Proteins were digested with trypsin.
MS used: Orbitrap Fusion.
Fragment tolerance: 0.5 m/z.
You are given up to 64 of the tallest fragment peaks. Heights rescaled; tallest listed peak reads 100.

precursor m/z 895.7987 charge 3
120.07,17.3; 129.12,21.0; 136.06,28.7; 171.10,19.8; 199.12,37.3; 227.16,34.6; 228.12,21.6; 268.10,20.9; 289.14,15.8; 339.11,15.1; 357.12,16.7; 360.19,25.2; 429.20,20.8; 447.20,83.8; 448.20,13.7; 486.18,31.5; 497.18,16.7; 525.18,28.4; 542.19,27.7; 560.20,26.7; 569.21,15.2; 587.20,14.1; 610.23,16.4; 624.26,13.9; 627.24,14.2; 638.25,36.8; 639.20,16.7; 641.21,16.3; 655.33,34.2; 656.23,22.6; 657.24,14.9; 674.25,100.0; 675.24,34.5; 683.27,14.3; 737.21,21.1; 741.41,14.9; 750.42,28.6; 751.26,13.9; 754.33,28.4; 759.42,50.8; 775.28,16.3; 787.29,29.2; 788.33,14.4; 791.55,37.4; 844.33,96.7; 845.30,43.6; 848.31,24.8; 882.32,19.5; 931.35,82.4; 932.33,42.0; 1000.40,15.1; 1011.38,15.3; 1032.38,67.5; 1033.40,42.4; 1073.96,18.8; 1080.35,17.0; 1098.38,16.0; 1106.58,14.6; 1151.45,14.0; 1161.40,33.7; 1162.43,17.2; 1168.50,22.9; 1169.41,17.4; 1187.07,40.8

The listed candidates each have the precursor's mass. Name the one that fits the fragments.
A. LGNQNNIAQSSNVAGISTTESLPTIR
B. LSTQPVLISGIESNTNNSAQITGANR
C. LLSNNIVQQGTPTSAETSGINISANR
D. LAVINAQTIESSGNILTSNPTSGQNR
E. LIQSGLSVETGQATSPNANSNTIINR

Best fit: C
How many b and y ions does each candidate match? 7 for A, 6 for B, 18 for C, 2 for D and 4 for E.

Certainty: firm
Fragment ions:
674.25 y6
844.33 y8
447.20 y4
931.35 y9
1032.38 y10
759.42 y15++
845.30 y8 isotope
1033.40 y10 isotope
932.33 y9 isotope
1187.07 y23++
199.12 a2
638.25 b6-NH3
227.16 b2
675.24 y6 isotope
655.33 b6
1161.40 y11
787.29 y7
750.42 y15-H2O++
525.18 b5-NH3
754.33 b7
542.19 b5
560.20 y5
360.19 y3
1168.50 b11
882.32 b8
1169.41 b11 isotope
1162.43 y11 isotope
639.20 b6-NH3 isotope
289.14 y2
788.33 y7 isotope
627.24 a6
1151.45 b11-NH3
448.20 y4 isotope